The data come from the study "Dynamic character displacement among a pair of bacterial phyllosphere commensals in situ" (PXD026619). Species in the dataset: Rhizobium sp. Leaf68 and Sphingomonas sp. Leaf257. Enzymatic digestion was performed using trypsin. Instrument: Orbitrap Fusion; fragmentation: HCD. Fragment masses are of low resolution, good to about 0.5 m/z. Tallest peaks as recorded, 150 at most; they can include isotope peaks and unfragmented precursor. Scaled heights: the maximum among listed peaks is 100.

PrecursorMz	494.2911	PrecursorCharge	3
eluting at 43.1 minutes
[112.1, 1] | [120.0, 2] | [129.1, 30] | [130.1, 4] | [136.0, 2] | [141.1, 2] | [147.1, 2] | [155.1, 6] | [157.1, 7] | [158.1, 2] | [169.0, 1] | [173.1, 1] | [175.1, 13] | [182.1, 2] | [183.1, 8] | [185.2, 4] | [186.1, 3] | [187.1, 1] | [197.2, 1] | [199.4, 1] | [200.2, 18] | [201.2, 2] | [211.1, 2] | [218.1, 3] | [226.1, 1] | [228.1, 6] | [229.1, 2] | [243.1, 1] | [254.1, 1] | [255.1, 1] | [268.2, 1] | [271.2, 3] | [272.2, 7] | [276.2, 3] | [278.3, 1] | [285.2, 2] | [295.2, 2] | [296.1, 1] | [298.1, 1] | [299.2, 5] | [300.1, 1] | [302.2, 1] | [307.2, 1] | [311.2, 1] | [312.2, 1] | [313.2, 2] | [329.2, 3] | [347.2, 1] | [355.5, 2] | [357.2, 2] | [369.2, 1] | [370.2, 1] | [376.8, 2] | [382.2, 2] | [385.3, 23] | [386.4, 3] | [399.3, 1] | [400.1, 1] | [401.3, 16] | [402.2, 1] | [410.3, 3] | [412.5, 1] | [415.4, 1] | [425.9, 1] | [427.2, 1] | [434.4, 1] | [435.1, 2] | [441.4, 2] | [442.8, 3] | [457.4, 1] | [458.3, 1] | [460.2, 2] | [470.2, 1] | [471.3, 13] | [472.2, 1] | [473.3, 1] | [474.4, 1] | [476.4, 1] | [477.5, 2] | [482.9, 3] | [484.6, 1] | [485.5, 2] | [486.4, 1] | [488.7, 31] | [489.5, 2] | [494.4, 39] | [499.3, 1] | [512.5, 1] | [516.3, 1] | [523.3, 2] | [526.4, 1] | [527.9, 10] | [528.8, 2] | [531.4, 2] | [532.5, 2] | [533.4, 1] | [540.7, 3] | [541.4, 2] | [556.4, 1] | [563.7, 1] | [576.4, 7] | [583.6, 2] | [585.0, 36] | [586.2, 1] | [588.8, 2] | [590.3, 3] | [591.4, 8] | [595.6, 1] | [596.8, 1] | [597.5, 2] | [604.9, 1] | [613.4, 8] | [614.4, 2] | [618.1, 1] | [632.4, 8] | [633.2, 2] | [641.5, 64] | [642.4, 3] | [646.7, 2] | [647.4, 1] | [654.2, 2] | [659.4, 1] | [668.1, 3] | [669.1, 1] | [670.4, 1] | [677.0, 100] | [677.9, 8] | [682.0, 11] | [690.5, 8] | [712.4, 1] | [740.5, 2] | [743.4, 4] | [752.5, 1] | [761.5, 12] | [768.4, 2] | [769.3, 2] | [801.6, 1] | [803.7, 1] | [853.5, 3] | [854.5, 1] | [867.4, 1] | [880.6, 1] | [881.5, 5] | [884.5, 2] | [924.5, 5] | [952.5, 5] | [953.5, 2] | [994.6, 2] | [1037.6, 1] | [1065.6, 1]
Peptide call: KAINIGDRPDIIR
Conf.: 0.99
Also possible: none found
Error: -0.5 ppm | Share of listed intensity explained: 51% | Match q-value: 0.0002 | Protein: Phosphate regulon transcriptional regulatory protein PhoB (phoB, A0A147I0F8) | Order not shown by the fragments: P9-D10
What each peak is:
ion	m/z
y12^2	677.0
y11^2	641.5
y10^2	585.0
precursor-18^3	488.7
y6^2	385.3
b2	200.2
y3	401.3
y8^2	471.3
y1	175.1
y9^2	527.9
b2-17	183.1
y5	613.4
y11-18^2	632.4
b6^2	299.2
y7^2	442.8
b4-17	410.3
y7	884.5
y5 isotope	614.4
y3 isotope	402.2